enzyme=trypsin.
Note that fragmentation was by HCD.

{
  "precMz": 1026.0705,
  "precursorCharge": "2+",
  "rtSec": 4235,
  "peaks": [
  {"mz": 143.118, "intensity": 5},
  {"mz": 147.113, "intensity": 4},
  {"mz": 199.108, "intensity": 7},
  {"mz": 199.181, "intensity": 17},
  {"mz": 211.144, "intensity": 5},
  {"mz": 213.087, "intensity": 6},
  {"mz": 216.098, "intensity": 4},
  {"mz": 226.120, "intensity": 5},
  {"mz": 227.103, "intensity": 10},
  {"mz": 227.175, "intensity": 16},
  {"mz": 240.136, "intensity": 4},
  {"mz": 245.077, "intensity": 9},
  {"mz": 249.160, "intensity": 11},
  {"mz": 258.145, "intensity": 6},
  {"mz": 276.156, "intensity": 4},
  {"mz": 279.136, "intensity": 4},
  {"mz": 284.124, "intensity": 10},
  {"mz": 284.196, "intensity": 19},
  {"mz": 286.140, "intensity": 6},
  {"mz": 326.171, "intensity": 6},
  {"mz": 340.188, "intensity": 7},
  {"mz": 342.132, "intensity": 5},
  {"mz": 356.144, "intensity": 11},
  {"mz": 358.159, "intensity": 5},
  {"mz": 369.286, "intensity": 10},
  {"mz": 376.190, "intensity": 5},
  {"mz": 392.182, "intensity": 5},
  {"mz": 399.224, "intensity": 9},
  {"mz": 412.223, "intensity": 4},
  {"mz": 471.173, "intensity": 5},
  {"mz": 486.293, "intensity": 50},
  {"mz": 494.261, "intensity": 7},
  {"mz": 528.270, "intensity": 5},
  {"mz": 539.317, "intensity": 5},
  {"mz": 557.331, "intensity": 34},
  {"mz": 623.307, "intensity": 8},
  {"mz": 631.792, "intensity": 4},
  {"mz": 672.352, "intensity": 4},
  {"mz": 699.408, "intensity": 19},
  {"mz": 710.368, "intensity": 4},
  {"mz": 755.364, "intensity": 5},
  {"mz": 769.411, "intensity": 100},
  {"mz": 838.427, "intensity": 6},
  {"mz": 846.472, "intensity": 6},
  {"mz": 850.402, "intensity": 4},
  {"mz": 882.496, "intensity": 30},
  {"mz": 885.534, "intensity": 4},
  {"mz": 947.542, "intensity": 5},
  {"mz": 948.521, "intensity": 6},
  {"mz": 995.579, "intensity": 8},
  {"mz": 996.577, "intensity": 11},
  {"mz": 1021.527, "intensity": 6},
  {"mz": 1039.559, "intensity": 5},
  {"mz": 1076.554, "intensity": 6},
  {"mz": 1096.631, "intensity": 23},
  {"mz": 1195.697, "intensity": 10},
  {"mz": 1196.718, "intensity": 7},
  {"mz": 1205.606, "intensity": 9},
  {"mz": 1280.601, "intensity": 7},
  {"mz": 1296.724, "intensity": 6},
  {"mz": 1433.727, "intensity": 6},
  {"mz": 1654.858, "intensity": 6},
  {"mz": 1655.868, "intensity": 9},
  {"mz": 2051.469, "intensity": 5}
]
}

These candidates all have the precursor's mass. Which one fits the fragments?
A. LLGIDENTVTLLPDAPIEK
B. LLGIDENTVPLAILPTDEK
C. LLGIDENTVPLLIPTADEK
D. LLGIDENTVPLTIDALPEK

A
Per candidate, the matched b and y ions number 13 for A, 8 for B, 8 for C and 11 for D.

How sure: 99%
Fragment annotation:
| m/z | ion |
|---|---|
| 769.41 | y7 |
| 486.29 | y4 |
| 557.33 | y5 |
| 882.50 | y8 |
| 1096.63 | y10 |
| 284.20 | b3 |
| 199.18 | a2 |
| 227.18 | b2 |
| 1195.70 | y11 |
| 284.12 | int PDA |
| 399.22 | int LGID |
| 1655.87 | y15 13C |
| 245.08 | int DE |
| 623.31 | int PDAPIE |
| 995.58 | y9 |
| 340.19 | int PIE |
| 494.26 | int PDAPI |
| 838.43 | b8-H2O |
| 258.15 | y2-H2O |
| 213.09 | int PD |
| 1654.86 | y15 |
| 326.17 | int LPD |
| 286.14 | int GID |
| 358.16 | int IDE |
| 539.32 | y5-H2O |
| 211.14 | int LP |
| 276.16 | y2 |
| 672.35 | y6 |
| 147.11 | y1 |
| 216.10 | int NT |